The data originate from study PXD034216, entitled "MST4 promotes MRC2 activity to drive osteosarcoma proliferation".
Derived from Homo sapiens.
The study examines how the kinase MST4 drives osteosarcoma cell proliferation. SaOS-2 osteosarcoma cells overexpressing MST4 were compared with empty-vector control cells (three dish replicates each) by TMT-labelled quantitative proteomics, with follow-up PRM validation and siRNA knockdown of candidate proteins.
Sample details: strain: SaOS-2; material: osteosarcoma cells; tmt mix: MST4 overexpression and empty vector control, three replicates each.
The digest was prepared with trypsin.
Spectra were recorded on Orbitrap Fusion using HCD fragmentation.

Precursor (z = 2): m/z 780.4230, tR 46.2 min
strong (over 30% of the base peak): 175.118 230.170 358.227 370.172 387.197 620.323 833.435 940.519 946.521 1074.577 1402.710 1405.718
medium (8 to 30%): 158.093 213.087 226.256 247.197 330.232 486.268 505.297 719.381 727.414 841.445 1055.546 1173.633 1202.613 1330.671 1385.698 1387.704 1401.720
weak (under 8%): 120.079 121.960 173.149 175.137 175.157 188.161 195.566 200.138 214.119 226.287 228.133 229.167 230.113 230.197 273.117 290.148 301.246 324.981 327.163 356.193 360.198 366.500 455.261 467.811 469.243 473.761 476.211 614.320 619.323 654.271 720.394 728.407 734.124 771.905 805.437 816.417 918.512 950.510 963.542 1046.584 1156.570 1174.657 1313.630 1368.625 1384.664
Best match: (+229.16)-QFDVNLQVPDR
Chance of being right: 99%
Calculated mass: 1558.8306 Da
Precursor mass error: +0.5 ppm
Measured neutral mass: 1558.831 Da
Stretches of unproven order: none
What each peak is:
120.08  immonium F
158.09  y1-NH3
175.12  y1
200.14  internal NL-CO
213.09  internal PD
214.12  internal VN
228.13  internal NL
230.17  tag ion
273.12  y2-NH3
290.15  y2
330.23  a1
356.19  internal NLQ
358.23  b1
370.17  y3-NH3
387.20  y3
455.26  internal VNLQ
469.24  y4-NH3
476.21  internal FDVN
486.27  y4
505.30  b2
614.32  y5
620.32  b3
719.38  b4
727.41  y6
771.91  precursor-NH3^2
805.44  a5
816.42  b5-NH3
833.44  b5
841.45  y7
940.52  y8
946.52  b6
1046.58  a7
1055.55  y9
1074.58  b7
1173.63  b8
1202.61  y10